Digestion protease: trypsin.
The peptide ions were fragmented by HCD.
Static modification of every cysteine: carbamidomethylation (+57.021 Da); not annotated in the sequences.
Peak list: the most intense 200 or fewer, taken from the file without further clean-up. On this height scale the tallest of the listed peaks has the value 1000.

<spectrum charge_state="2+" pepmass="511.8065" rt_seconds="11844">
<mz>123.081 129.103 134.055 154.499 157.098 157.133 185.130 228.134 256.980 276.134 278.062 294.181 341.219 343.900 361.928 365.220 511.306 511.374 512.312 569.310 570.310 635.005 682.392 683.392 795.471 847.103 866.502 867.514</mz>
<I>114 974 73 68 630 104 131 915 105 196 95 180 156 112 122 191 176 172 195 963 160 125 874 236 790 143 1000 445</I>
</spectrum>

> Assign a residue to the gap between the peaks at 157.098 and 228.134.
Spacing 71.036 -> alanine (A), residue mass 71.037.

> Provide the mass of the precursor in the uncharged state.
Evaluating 2 × (m/z − 1.00728) gives 1021.598 Da.

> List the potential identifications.
(carb)-IAILGFAFK (confidence 99%)

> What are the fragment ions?
a1 129.10 | b1 157.10 | AI-CO internal 157.13 | AI internal 185.13 | b2 228.13 | GFA internal 276.13 | y2 294.18 | b3 341.22 | y3 365.22 | y5 569.31 | y5 isotope 570.31 | y6 682.39 | y6 isotope 683.39 | y7 795.47 | y8 866.50